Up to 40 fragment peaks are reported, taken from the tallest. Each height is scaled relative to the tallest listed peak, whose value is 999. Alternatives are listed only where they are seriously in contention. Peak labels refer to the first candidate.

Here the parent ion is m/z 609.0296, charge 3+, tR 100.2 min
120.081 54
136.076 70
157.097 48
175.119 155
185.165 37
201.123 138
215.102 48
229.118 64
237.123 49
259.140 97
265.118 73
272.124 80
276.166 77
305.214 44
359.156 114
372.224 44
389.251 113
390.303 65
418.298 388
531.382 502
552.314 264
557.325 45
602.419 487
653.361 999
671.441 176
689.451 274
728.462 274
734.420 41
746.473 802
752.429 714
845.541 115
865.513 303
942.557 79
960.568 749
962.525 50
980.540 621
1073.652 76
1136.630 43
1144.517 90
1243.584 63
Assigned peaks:
- 136.076: immonium Y
- 157.097: int GV
- 175.119: y1
- 201.123: int VT
- 215.102: int VD
- 229.118: int DL
- 237.123: int TY-CO
- 259.140: y2-NH3
- 265.118: int TY
- 272.124: int GVD
- 276.166: y2
- 305.214: intact tag
- 359.156: int SGVD
- 372.224: y3-NH3
- 389.251: y3
- 390.303: a1
- 418.298: b1
- 531.382: b2
- 552.314: y4
- 602.419: b3
- 653.361: y5
- 671.441: b4-H2O
- 689.451: b4
- 728.462: b5-H2O
- 734.420: y6-H2O
- 746.473: b5
- 752.429: y6
- 845.541: b6
- 865.513: y7
- 942.557: b7-H2O
- 960.568: b7
- 962.525: y8-H2O
- 980.540: y8
- 1073.652: b8
- 1136.630: y10
Interpretation: (tmtpro)-LLASGVDLVTYITR
Chance of being right: 0.99
Modified residues: a TMTpro tag on the N-terminus; Formula: C77[13C]7H142N18[15N]2O24; Monoisotopic mass: 1824.0681 Da; Error: -0.6 ppm; Bonds covered: 13 of 13; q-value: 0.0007; Protein match: V-type proton ATPase subunit C 1 (Atp6v1c1, Q5FVI6); Location: 91-104; Measured neutral mass: 1824.067 Da

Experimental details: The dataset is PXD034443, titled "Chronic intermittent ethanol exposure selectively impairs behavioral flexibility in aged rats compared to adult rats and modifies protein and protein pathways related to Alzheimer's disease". This sample is of Rattus norvegicus origin. The sample: material: hippocampus; time: aged (70 weeks old at start); tmt mix: ethanol gavage and water gavage rats; fraction: 21. Digestion protease: trypsin. MS/MS acquired on Q Exactive HF.